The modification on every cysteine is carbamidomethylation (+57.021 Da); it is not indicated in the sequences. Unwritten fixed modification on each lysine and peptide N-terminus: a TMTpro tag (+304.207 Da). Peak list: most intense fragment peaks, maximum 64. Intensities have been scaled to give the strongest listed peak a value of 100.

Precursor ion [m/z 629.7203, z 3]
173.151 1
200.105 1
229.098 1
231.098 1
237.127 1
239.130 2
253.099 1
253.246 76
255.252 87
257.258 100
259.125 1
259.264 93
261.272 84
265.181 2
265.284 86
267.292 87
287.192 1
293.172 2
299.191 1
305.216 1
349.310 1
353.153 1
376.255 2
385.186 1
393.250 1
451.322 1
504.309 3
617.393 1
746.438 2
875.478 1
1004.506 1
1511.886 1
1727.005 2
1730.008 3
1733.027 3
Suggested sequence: AQIEEEKK (45%); else AQLEEEKK (45%)
Precursor neutral mass: 1886.139 Da
Explained peaks (best match):
173.151 1 ?
200.105 1 ?
229.098 1 ?
231.098 1 ?
237.127 1 ?
239.130 2 ?
253.099 1 ?
253.246 76 ?
255.252 87 ?
257.258 100 ?
259.125 1 ?
259.264 93 ?
261.272 84 ?
265.181 2 ?
265.284 86 ?
267.292 87 ?
287.192 1 ?
293.172 2 ?
299.191 1 ?
305.216 1 whole tag
349.310 1 ?
353.153 1 ?
376.255 2 b1
385.186 1 ?
393.250 1 ?
451.322 1 y1
504.309 3 b2
617.393 1 b3
746.438 2 b4
875.478 1 b5
1004.506 1 b6
1511.886 1 y7
1727.005 2 ?
1730.008 3 ?
1733.027 3 ?

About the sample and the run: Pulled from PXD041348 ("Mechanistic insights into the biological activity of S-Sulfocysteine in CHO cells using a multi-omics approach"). The sample was prepared from Cricetulus griseus. Experimental condition: run type: fraction series; strain: CHO-K1 GS; material: cells; extract: tryptic peptides, high pH reversed-phase fraction; fraction: fraction 2. enzyme=trypsin. The measurements were made on timsTOF Pro.